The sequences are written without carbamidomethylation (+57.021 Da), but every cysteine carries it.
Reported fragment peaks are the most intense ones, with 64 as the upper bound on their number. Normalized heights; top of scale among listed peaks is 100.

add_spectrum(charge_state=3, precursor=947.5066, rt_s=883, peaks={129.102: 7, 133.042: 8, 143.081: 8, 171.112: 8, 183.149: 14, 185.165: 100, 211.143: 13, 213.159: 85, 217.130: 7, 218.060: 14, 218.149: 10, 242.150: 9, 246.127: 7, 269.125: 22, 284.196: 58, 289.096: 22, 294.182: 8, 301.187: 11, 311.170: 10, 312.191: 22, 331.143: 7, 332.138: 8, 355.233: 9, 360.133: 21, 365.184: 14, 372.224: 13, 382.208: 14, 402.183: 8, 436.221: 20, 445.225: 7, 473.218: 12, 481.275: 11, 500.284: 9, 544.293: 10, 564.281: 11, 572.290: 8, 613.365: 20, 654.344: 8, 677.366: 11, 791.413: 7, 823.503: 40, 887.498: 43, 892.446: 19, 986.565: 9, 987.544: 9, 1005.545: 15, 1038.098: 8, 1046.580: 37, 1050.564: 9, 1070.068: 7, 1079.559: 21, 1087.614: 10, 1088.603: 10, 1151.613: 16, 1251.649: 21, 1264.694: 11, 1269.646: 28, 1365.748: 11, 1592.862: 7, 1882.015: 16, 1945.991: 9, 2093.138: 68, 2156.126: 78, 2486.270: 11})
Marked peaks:
218.15	y2 +AK
365.18	y3 +M[Oxidation]
436.22	y4 +A
564.28	y5 +Q
677.37	y6 +L
887.50	y8 +PI
1050.56	y9 +Y
1151.61	y10 +T
1264.69	y11 +I
1365.75	y12 +T
1945.99	y18
2156.13	y20 +PL
2486.27	y23 +GCI
213.16	b2 +IV
284.20	b3 +A
355.23	b4 +A
572.29	b6 +GC
129.10	y1-H2O
301.19	y3-CH4SO
372.22	y4-CH4SO
500.28	y5-CH4SO
613.37	y6-CH4SO
823.50	y8-CH4SO
986.57	y9-CH4SO
1087.61	y10-CH4SO
1882.02	y18-CH4SO
1070.07	y20-NH3++
185.17	a2
544.29	a6
143.08	internal AA
171.11	internal VA
183.15	internal IP-CO
211.14	internal IP
218.06	internal GC
242.15	internal LQ
289.10	internal AGC
294.18	internal PLT-H2O
312.19	internal PLT
331.14	internal GCI
360.13	internal AAGC
402.18	internal AGCI
133.04	immonium C(cam)
Sequence: IVAAGCIPLTLGGDHTITYPILQAM[Oxidation]AK (99%)
Modified residues: oxidation on M25
Monoisotopic mass: 2839.4976 Da
Share of listed intensity explained: 70%
Backbone bonds with an ion: 16 of 26
Neutral mass: 2839.498 Da

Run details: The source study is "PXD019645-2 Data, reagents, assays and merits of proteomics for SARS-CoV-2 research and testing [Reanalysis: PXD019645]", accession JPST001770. The proteins underwent trypsin digestion. The peptides were measured on Orbitrap Fusion Lumos.